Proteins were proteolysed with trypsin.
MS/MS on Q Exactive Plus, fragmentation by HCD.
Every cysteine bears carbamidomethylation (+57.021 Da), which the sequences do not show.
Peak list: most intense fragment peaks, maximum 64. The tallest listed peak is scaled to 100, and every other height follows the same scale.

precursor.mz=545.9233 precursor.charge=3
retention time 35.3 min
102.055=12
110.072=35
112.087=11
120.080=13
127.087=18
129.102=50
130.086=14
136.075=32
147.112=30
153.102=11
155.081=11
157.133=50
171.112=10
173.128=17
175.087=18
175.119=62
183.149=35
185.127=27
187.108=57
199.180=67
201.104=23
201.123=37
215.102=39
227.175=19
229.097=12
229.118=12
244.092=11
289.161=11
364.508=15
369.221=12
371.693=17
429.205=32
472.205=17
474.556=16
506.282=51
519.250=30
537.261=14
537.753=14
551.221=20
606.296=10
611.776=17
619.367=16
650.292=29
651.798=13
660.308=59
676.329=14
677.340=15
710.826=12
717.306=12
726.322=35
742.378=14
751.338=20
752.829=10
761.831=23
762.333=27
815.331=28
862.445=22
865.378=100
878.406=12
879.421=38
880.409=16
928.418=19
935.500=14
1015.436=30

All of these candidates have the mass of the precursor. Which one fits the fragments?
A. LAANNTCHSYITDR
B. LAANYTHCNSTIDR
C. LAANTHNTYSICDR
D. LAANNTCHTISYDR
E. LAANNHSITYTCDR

LAANNHSITYTCDR, candidate E.

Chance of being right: 99%
Matched peaks: imm H = 110.072; imm R-17 = 112.087; imm Y = 136.075; a2 = 157.133; y1 = 175.119; b2 = 185.127; y4 = 551.221; y12-18(2+) = 717.306; y12(2+) = 726.322; y13-18(2+) = 752.829; y13(2+) = 761.831; y13(2+) M+1 = 762.333; y6 = 815.331; y7 = 928.418; y8 = 1015.436